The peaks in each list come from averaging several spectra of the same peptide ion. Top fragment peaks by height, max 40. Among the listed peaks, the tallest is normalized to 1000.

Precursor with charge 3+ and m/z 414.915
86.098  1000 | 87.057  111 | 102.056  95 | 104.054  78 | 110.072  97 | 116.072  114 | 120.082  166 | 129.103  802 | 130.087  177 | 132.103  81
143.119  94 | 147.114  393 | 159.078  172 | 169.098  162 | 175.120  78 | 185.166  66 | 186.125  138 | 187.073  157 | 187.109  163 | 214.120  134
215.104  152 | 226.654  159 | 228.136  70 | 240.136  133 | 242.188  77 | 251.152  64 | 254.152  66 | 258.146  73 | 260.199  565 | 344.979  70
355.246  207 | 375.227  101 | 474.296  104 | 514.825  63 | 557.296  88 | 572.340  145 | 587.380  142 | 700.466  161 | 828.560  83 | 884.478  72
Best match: VDAEKLLVDLK (confidence 99%)
Formula: C56H99N13O18 | Theoretical neutral mass: 1241.7231 Da | Explained intensity: 67% | Bonds covered: 9 of 10 | Source protein: Periplasmic chaperone PpiD (ppiD, P0ADY1) | Residues whose order the peaks leave open: A3-E4
Fragment assignments:
mz,ion
86.098,Imm-L/I
102.056,Imm-E
129.103,y1-H2O
130.087,y1-NH3
147.114,y1
159.078,int(DA-CO)
187.073,int(DA)
187.109,a2
215.104,b2
242.188,y2-H2O
258.146,a3
260.199,y2
375.227,y3
474.296,y4
514.825,y9^2
572.340,y10^2
587.380,y5
700.466,y6
828.560,y7

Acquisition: The biological source of the sample is Escherichia coli. The data were collected using HCD fragmentation.